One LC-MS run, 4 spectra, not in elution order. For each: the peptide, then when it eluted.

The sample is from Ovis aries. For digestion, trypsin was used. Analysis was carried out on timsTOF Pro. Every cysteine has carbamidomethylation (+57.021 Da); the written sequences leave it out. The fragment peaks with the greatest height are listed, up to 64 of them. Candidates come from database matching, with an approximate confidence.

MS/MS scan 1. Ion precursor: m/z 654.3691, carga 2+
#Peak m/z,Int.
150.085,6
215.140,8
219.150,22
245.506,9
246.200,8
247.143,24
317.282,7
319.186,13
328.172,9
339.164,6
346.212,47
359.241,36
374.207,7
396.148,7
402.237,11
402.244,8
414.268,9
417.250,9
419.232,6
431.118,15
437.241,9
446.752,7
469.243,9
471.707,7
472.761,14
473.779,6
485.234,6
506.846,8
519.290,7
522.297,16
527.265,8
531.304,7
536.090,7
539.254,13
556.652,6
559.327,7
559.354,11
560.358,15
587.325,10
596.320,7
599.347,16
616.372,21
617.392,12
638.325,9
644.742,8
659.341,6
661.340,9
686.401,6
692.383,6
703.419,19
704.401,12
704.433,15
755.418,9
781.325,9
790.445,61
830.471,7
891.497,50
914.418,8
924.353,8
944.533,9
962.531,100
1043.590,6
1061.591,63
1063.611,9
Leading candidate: VFVATSSGSIAIR
Confidence: almost certain, 99%
Fragment ions: 359.241 [y3 +AIR], 559.354 [y5 +SI], 616.372 [y6 +G], 703.419 [y7 +S], 790.445 [y8 +S], 891.497 [y9 +T], 962.531 [y10 +A], 1061.591 [y11 +V], 531.304 [y11(2+)], 247.143 [b2 +VF], 346.212 [b3 +V], 417.250 [b4 +A], 599.347 [y6-NH3], 437.241 [y9-H2O(2+)], 944.533 [y10-H2O], 472.761 [y10-H2O(2+)], 1043.590 [y11-H2O], 522.297 [y11-H2O(2+)], 596.320 [y12-NH3(2+)], 587.325 [b6-H2O], 219.150 [a2], 419.232 [int(FVAT)]
RT: 28.1 min

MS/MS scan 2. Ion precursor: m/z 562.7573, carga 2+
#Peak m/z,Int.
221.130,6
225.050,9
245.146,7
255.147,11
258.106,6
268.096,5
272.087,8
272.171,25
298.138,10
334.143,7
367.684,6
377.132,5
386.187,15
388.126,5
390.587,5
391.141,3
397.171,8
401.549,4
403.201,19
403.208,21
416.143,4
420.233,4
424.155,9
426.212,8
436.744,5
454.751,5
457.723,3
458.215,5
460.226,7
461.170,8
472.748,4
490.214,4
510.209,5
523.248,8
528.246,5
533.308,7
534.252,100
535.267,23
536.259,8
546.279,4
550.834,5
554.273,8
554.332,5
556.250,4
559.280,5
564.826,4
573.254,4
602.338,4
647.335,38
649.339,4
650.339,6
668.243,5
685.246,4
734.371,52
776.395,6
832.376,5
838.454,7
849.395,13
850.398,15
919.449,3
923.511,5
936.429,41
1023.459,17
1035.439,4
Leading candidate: TSSDSLMMPR
Confidence: almost certain, 99%
Fragment ions: 272.171 [y2 +PR], 403.208 [y3 +M], 534.252 [y4 +M], 647.335 [y5 +L], 734.371 [y6 +S], 367.684 [y6(2+)], 849.395 [y7 +D], 936.429 [y8 +S], 1023.459 [y9 +S], 391.141 [b4], 255.147 [y2-NH3], 386.187 [y3-NH3], 832.376 [y7-NH3], 258.106 [b3-H2O], 573.254 [b6-H2O], 377.132 [int(SSDS)]
RT: 19.3 min

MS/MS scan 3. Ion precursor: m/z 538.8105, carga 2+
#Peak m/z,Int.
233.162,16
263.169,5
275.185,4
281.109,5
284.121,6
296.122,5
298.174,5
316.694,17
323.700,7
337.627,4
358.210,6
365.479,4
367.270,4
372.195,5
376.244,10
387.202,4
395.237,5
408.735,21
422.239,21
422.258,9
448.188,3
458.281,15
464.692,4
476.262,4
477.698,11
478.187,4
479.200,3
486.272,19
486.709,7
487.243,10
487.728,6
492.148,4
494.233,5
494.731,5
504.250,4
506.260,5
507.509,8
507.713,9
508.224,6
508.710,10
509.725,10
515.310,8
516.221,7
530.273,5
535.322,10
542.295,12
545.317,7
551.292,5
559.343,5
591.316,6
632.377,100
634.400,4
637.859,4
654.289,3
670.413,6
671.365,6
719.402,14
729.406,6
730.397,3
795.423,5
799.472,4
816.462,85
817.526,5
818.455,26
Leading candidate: FLPSPLFQK
Confidence: almost certain, 99%
Fragment ions: 422.239 [y3 +FQK], 535.322 [y4 +L], 632.377 [y5 +P], 316.694 [y5(2+)], 719.402 [y6 +S], 816.462 [y7 +P], 408.735 [y7(2+)], 358.210 [b3 +FLP], 542.295 [b5 +SP], 233.162 [a2], 298.174 [int(LPS)], 486.272 [int(PLFQ)]
RT: 35.9 min

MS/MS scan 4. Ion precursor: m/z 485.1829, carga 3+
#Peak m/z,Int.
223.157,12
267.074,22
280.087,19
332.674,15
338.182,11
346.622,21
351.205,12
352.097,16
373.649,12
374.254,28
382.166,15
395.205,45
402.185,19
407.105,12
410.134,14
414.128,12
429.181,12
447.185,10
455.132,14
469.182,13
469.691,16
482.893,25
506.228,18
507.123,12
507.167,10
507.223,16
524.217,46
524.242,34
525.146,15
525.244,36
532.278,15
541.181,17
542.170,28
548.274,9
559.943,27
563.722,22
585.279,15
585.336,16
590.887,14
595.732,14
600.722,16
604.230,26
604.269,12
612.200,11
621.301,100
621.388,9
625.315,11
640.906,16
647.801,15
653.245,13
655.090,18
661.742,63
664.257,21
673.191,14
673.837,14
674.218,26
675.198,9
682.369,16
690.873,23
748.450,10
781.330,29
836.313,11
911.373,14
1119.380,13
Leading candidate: MDCHECPEGYR
Confidence: almost certain, 99%
Fragment ions: 338.182 [y2 +YR], 395.205 [y3 +G], 524.242 [y4 +E], 621.301 [y5 +P], 781.330 [y6 +C], 524.217 [y8(2+) +HE], 604.230 [y9(2+) +C], 661.742 [y10(2+) +D], 407.105 [b3 +MDC], 506.228 [y4-H2O], 507.223 [y4-NH3], 604.269 [y5-NH3], 382.166 [y6-H2O(2+)], 447.185 [y7-NH3(2+)], 595.732 [y9-NH3(2+)], 653.245 [y10-NH3(2+)], 542.170 [int(DCHE)]
RT: 9.0 min